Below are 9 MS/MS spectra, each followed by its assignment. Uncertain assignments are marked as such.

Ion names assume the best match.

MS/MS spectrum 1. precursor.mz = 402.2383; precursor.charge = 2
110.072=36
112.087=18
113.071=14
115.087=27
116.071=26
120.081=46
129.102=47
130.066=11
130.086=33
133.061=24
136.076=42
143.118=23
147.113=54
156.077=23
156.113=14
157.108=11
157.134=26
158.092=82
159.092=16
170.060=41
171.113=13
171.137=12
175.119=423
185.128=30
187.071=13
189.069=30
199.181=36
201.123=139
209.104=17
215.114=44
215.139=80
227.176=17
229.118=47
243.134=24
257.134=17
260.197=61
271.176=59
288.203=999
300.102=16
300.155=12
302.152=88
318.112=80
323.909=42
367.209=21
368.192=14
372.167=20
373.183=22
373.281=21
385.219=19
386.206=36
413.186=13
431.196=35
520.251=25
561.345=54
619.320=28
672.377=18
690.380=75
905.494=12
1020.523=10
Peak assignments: 147.113 is y1 +K, 260.197 is y2 +I, 373.281 is y3 +L, 561.345 is y5 +GM, 690.380 is y6 +E, 243.134 is b2 +IE, 300.155 is b3 +G, 431.196 is b4 +M, 129.102 is y1-H2O, 130.086 is y1-NH3, 672.377 is y6-H2O, 413.186 is b4-H2O, 215.139 is a2
Ranked matches:
* IEGMLIK, 90%
Modified residues: none

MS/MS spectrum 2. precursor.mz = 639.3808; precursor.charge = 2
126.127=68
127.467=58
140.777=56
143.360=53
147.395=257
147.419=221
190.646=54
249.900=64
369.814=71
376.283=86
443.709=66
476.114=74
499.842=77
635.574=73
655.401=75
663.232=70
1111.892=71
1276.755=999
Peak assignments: none
Ranked matches: no peptide assigned

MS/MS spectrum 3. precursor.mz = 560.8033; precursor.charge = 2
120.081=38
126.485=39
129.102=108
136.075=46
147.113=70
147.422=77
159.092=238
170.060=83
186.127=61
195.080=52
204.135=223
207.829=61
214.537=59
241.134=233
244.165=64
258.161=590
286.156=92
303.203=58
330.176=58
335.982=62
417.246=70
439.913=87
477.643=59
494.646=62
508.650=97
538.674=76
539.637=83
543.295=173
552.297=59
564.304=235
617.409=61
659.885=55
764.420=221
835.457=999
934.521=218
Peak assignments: 147.113 is y1 +K, 564.304 is y6, 764.420 is y8 +SL, 835.457 is y9 +A, 934.521 is y10 +V, 286.156 is b2 +WV, 129.102 is y1-H2O, 258.161 is a2, 552.297 is p-NH3^2, 159.092 is Imm-W
Ranked matches:
* WVASLGSTATK, 95%
Modified residues: none

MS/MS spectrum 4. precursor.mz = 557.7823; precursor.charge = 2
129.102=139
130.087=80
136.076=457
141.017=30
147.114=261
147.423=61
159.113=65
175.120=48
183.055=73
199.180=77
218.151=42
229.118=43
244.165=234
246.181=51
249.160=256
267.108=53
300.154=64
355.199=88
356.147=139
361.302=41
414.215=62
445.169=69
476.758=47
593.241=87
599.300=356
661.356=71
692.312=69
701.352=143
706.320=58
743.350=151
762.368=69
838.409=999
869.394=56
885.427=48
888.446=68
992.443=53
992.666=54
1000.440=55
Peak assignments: 147.114 is y1 +K, 246.181 is y2 +V, 701.352 is y5 +EYY, 838.409 is y6 +H, 414.215 is b3 +YLH, 706.320 is b5 +EY, 869.394 is b6 +Y, 129.102 is y1-H2O, 130.087 is y1-NH3, 249.160 is a2, 267.108 is internal-HE, 593.241 is internal-HEYY, 136.076 is Imm-Y
Ranked matches:
* YLHEYYVK, 85%
* none of these, 15%
Modified residues: none

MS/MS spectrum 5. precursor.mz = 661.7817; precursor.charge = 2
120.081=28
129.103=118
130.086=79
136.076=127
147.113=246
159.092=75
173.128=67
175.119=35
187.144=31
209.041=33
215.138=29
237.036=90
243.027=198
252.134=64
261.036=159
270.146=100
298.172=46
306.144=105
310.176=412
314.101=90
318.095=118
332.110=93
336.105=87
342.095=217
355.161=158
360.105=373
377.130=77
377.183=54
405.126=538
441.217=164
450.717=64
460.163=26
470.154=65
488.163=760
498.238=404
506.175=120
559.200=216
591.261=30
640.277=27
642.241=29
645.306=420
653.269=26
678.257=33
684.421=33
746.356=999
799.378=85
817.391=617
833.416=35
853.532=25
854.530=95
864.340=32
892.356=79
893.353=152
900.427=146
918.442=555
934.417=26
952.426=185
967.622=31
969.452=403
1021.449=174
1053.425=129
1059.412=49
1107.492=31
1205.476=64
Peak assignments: none
Ranked matches: no reliable match

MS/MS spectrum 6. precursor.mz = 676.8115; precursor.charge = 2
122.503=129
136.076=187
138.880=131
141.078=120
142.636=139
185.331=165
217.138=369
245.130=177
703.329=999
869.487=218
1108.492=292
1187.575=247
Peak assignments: 703.329 is y6, 1108.492 is y9 +YNQ, 245.130 is b2 +ML, 217.138 is a2, 136.076 is Imm-Y
Ranked matches:
* MLYNQPNSEEK, 60%
* none of these, 40%

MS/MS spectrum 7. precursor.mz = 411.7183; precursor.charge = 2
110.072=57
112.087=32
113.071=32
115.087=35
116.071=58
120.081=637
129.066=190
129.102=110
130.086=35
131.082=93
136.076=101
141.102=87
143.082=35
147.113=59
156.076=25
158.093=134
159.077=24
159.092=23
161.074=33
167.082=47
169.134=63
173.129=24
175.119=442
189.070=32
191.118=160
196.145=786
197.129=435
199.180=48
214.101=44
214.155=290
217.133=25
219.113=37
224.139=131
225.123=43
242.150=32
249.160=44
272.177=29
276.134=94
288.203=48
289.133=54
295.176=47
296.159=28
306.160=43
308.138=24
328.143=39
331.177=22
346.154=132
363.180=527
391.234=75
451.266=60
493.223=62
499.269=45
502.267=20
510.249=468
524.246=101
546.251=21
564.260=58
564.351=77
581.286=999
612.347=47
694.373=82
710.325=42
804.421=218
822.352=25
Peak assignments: 175.119 is y1 +R, 306.160 is y2 +M, 363.180 is y3 +G, 510.249 is y4 +F, 581.286 is y5 +A, 694.373 is y6 +I, 242.150 is b2 +QI, 158.093 is y1-NH3, 289.133 is y2-NH3, 346.154 is y3-NH3, 493.223 is y4-NH3, 564.260 is y5-NH3, 224.139 is b2-H2O, 225.123 is b2-NH3, 295.176 is b3-H2O, 296.159 is b3-NH3, 499.269 is b5-H2O, 214.155 is a2, 161.074 is internal-GM-CO, 189.070 is internal-GM, 191.118 is internal-AF-CO, 219.113 is internal-AF, 276.134 is internal-AFG, 112.087 is Imm-R-NH3, 120.081 is Imm-F
Ranked matches:
* QIAFGMR, 98%
Modified residues: none

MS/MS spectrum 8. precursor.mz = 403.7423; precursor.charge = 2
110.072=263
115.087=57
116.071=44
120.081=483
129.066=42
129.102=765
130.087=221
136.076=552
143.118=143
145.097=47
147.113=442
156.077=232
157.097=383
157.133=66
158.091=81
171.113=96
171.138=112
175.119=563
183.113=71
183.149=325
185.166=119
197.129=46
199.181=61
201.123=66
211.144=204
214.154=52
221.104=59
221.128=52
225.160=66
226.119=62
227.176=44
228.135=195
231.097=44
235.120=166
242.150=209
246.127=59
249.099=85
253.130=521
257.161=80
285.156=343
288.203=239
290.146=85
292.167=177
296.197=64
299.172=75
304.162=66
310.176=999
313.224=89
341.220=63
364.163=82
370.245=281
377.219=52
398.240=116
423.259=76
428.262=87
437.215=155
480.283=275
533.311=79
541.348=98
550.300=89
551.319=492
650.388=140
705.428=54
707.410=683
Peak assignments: 147.113 is y1 +K, 310.176 is y2 +Y, 423.259 is y3 +I, 480.283 is y4 +G, 551.319 is y5 +A, 650.388 is y6 +V, 707.410 is y7 +G, 157.097 is b2 +VG, 130.087 is y1-NH3, 292.167 is y2-H2O, 129.102 is a2, 129.066 is internal-AG, 143.118 is internal-VA-CO, 171.113 is internal-VA, 228.135 is internal-GVA, 242.150 is internal-AGI, 285.156 is internal-GVAG, 341.220 is internal-VAGI, 136.076 is Imm-Y
Ranked matches:
* VGVAGIYK, 99%
Modified residues: none

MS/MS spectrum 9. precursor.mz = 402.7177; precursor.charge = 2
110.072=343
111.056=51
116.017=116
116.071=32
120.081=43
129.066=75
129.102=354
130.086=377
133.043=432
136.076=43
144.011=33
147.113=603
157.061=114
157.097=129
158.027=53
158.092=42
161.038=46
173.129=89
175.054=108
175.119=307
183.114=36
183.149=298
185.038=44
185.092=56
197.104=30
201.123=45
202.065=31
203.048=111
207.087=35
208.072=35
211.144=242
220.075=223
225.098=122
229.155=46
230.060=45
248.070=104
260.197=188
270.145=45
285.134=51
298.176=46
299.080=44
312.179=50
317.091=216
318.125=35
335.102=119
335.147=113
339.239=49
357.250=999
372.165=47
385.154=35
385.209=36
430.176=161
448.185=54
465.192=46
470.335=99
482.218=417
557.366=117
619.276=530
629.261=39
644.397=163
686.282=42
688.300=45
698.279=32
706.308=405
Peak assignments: 147.113 is y1 +K, 260.197 is y2 +L, 357.250 is y3 +P, 470.335 is y4 +L, 557.366 is y5 +S, 644.397 is y6 +S, 248.070 is b2 +C(+57.02)S, 335.102 is b3 +S, 448.185 is b4 +L, 129.102 is y1-H2O, 130.086 is y1-NH3, 339.239 is y3-H2O, 230.060 is b2-H2O, 317.091 is b3-H2O, 430.176 is b4-H2O, 133.043 is a1, 220.075 is a2, 173.129 is internal-SL-CO, 183.114 is internal-SL-H2O, 183.149 is internal-LP-CO, 201.123 is internal-SL, 211.144 is internal-LP, 298.176 is internal-SLP, 385.209 is internal-SSLP
Ranked matches:
* C(+57.02)SSLPLK, 95%
Modified residues: carbamidomethylation on C1

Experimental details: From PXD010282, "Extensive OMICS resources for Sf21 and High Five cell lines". Organisms in this study: Spodoptera frugiperda and Trichoplusia ni. Digestion enzyme: trypsin. Peaks come from MaxQuant's processed lists, in which most multiply charged fragments are given as 1+.